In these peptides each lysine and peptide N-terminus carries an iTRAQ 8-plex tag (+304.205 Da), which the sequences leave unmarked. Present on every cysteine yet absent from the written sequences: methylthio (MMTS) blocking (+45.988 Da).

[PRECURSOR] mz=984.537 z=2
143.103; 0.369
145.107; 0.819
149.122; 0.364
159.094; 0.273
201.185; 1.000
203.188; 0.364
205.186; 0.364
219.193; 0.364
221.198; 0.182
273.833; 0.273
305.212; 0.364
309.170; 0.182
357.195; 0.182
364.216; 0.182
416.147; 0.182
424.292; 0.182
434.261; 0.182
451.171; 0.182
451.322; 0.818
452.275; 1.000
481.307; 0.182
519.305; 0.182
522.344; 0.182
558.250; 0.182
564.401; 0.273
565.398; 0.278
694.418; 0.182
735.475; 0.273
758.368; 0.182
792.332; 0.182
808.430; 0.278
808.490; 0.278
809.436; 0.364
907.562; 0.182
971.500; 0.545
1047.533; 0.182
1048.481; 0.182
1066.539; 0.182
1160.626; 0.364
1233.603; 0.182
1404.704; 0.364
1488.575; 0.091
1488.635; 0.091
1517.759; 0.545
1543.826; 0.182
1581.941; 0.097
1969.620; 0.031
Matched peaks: {"intact tag": 305.212, "a1": 424.292, "y1": 451.322, "b1": 452.275, "y2": 564.401, "y4": 735.475, "b5": 971.500, "y7": 1160.626, "b7": 1233.603, "b10": 1517.759}
Interpretation: FLQDYFDGNLK
Certainty: high
Other contenders: none
Calculated monoisotopic mass: 1967.0614 Da | Intensity explained: 32% | Cleavages seen: 6 of 10 | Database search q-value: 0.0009 | Source protein: Protein disulfide-isomerase A3 (PDIA3, P30101) | Organism: Homo sapiens | Measured neutral mass: 1967.059 Da | Residues the ladder does not order: L2-D4, F6-D7, G8-N9

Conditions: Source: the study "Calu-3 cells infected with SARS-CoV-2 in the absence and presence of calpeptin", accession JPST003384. Organism(s): Homo sapiens. Experimental condition: strain: Calu-3; material: cells. enzyme=trypsin. Measurements were performed with TripleTOF 5600 as the instrument.